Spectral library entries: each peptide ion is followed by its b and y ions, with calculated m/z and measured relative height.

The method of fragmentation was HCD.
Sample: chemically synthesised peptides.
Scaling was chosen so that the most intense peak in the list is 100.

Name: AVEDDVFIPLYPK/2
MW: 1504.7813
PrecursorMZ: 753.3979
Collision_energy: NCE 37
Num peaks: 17
147.1128 14 y1
171.1128 50 b2
244.1656 100 y2
300.1554 6 b3
407.2289 46 y3
415.1823 4 b4
520.3130 4 y4
530.2093 11 b5
617.3657 100 y5
629.2777 3 b6
730.4498 14 y6
776.3461 1 b7
877.5182 14 y7
976.5866 4 y8
1091.6135 2 y9
1206.6405 3 y10
1335.6831 2 y11

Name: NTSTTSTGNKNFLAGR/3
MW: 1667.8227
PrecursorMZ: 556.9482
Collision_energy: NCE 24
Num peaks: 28
175.1190 1 y1
208.6344 1 y4(2+)
216.0979 20 b2
232.1404 1 y2
282.1686 1 y5(2+)
303.1299 1 b3
303.1775 4 y3
403.2376 1 y7(2+)
404.1776 1 b4
416.2616 5 y4
460.2591 1 y8(2+)
488.7698 2 y9(2+)
553.7573 1 b11(2+)
563.3300 3 y5
582.8096 10 y11(2+)
592.2573 1 b6
627.2914 1 b12(2+)
633.3335 16 y12(2+)
677.3729 3 y6
683.8573 30 y13(2+)
727.3734 100 y14(2+)
777.8972 9 y15(2+)
805.4679 1 y7
919.5108 1 y8
976.5323 1 y9
992.4644 1 b10
1077.5800 1 y10
1106.5072 1 b11

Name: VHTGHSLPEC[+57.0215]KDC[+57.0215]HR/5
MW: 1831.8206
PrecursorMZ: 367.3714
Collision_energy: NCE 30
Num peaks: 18
175.1190 100 y1
236.6079 41 y3(2+)
237.1346 41 b2
292.4585 10 y6(3+)
294.1214 12 y4(2+)
310.1510 17 b6(2+)
312.1779 40 y2
358.1689 14 y5(2+)
366.6930 15 b7(2+)
367.8237 11 y8(3+)
395.2037 9 b4
438.1842 40 y6(2+)
472.2085 77 y3
551.2319 63 y8(2+)
587.2355 87 y4
619.2947 13 b6
715.3304 34 y5
875.3611 17 y6

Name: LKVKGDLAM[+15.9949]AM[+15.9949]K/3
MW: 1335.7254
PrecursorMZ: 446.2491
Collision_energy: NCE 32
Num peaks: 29
147.1128 44 y1
183.0963 3 y3(2+)
242.1863 50 b2
256.6140 9 y4(2+)
292.1326 18 y5(2+)
294.1482 37 y2
321.2027 51 b6(2+)
341.2547 23 b3
348.6746 8 y6(2+)
365.1853 82 y3
377.7447 17 b7(2+)
413.2633 16 b8(2+)
469.3497 8 b4
486.7810 19 b9(2+)
498.7463 100 y9(2+)
512.2207 97 y4
522.2995 5 b10(2+)
526.3712 5 b5
548.2805 65 y10(2+)
583.2578 81 y5
612.3279 80 y11(2+)
641.3981 63 b6
696.3419 24 y6
754.4822 31 b7
811.3688 9 y7
825.5193 29 b8
868.3903 89 y8
996.4853 19 y9
1095.5537 6 y10

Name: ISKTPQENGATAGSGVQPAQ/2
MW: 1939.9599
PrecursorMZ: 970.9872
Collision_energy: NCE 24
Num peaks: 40
147.0764 9 y1
218.1135 6 y2
315.1663 100 y3
329.2183 3 b3
430.2660 8 b4
443.2249 15 y4
527.3188 1 b5
542.2933 1 y5
599.3148 2 y6
655.3774 3 b6
686.3468 2 y7
700.3442 1 b15(2+)
743.3682 8 y8
749.8784 2 b16(2+)
784.4199 3 b7
813.9077 9 b17(2+)
814.4053 8 y9
862.4341 3 b18(2+)
870.9292 2 y18(2+)
897.9527 12 b19(2+)
898.4629 9 b8
914.4452 1 y19(2+)
915.4531 5 y10
955.4843 1 b9
986.4902 1 y11
1026.5215 6 b10
1043.5116 2 y12
1127.5691 4 b11
1157.5546 2 y13
1198.6062 7 b12
1255.6277 2 b13
1286.5972 1 y14
1342.6598 3 b14
1399.6812 1 b15
1414.6558 1 y15
1498.7496 13 b16
1511.7085 6 y16
1612.7561 2 y17
1626.8082 45 b17
1794.8981 1 b19

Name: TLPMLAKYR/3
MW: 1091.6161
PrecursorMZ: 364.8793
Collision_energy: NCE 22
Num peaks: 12
175.1190 2 y1
215.1390 11 b2
269.1608 3 y4(2+)
325.7029 8 y5(2+)
338.1823 1 y2
391.2231 2 y6(2+)
439.7495 100 y7(2+)
466.2773 3 y3
496.2915 4 y8(2+)
537.3143 7 y4
650.3984 16 y5
781.4389 6 y6

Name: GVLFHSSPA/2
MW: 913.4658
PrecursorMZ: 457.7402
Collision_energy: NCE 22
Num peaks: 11
157.0972 38 b2
187.1077 96 y2
270.1812 11 b3
364.6899 2 b7(2+)
379.6952 38 y7(2+)
413.2163 10 b8(2+)
498.2307 6 y5
641.3406 5 b6
645.2991 42 y6
728.3726 74 b7
758.3832 100 y7

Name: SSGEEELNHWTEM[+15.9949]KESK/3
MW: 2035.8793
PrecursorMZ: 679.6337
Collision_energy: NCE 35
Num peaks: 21
147.1128 55 y1
175.0713 100 b2
232.0928 14 b3
234.1448 88 y2
361.1354 12 b4
363.1874 34 y3
491.2824 18 y4
596.2768 25 y9(2+)
638.3178 18 y5
653.2982 30 y10(2+)
709.8403 19 y11(2+)
767.3604 22 y6
774.3616 33 y12(2+)
838.8829 39 y13(2+)
868.4081 41 y7
903.4042 22 y14(2+)
931.9149 62 y15(2+)
975.4309 12 y16(2+)
1054.4874 32 y8
1191.5463 13 y9
1305.5892 9 y10

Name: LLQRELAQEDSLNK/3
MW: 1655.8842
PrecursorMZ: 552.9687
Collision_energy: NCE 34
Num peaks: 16
131.0815 7 y2(2+)
147.1128 100 y1
227.1754 19 b2
261.1557 40 y2
461.2718 25 y4
511.3351 21 b4
576.2988 32 y5
640.3777 29 b5
651.8361 13 y11(2+)
705.3414 35 y6
715.8654 52 y12(2+)
753.4617 15 b6
772.4073 42 y13(2+)
824.4988 25 b7
833.4000 20 y7
904.4371 13 y8

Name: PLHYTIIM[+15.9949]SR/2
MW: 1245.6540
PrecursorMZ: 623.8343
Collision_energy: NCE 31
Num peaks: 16
175.1190 6 y1
211.1441 4 b2
262.1510 2 y2
348.2030 33 b3
409.1864 5 y3
511.2664 8 b4
518.7659 100 y8(2+)
522.2704 10 y4
575.3079 10 y9(2+)
612.3140 3 b5
635.3545 11 y5
725.3981 1 b6
736.4022 50 y6
838.4822 1 b7
899.4655 68 y7
1036.5244 15 y8

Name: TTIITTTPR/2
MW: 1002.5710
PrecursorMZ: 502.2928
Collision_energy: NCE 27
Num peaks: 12
203.1026 39 b2
272.1717 8 y2
316.1867 24 b3
344.7030 2 y6(2+)
373.2194 9 y3
429.2708 9 b4
474.2671 27 y4
530.3184 3 b5
575.3148 100 y5
688.3988 78 y6
801.4828 40 y7
902.5306 1 y8

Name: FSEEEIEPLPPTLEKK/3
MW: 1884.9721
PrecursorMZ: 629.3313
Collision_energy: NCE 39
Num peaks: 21
147.1128 16 y1
235.1077 10 b2
275.2078 16 y2
358.2211 12 y6(2+)
364.1503 6 b3
404.2504 6 y3
406.7475 29 y7(2+)
493.1929 10 b4
517.3344 7 y4
618.3821 10 y5
622.2355 18 b5
715.4349 40 y6
735.3196 7 b6
812.4876 100 y7
826.4431 1 y14(2+)
864.3622 5 b7
925.5717 2 y8
961.4149 1 b8
1022.6245 11 y9
1151.6670 2 y10
1264.7511 1 y11

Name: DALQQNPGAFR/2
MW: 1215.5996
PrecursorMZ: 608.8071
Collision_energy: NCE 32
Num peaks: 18
175.1190 15 y1
187.0713 33 b2
274.1530 6 y5(2+)
300.1554 24 b3
322.1874 14 y2
393.2245 6 y3
395.2037 1 y7(2+)
428.2140 7 b4
459.2330 3 y8(2+)
515.7751 1 y9(2+)
547.2987 100 y5
556.2725 4 b5
661.3416 58 y6
670.3155 3 b6
767.3682 3 b7
789.4002 74 y7
917.4588 42 y8
1030.5428 6 y9

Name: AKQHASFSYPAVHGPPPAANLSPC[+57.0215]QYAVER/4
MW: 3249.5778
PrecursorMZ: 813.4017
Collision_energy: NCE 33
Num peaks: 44
110.0708 11 immonium H
175.1190 18 y1
200.1394 5 b2
304.1616 6 y2
328.1979 4 b3
403.2299 6 y3
429.2169 2 b8(2+)
463.2134 5 y7(2+)
465.2568 6 b4
474.2671 9 y4
494.5810 4 b14(3+)
510.7485 5 b9(2+)
511.7398 58 y8(2+)
526.9319 11 b15(3+)
536.2939 10 b5
555.2559 11 y9(2+)
559.2749 7 b10(2+)
559.2828 7 b16(3+)
594.7935 3 b11(2+)
623.3260 5 b6
637.3304 20 y5
712.8571 3 b13(2+)
714.7008 4 b21(3+)
741.3679 6 b14(2+)
765.3890 21 y6
770.3944 6 b7
788.3828 3 y14(2+)
789.8942 4 b15(2+)
829.4060 4 b24(3+)
838.4206 6 b16(2+)
857.4265 5 b8
922.4656 18 b18(2+)
925.4196 19 y7
926.4466 8 b26(3+)
957.9841 20 b19(2+)
1015.0056 40 b20(2+)
1020.4897 8 b9
1022.4724 100 y8
1071.5476 3 b21(2+)
1109.5044 25 y9
1115.0636 5 b22(2+)
1287.6481 6 b12
1424.7069 5 b13
1481.7284 3 b14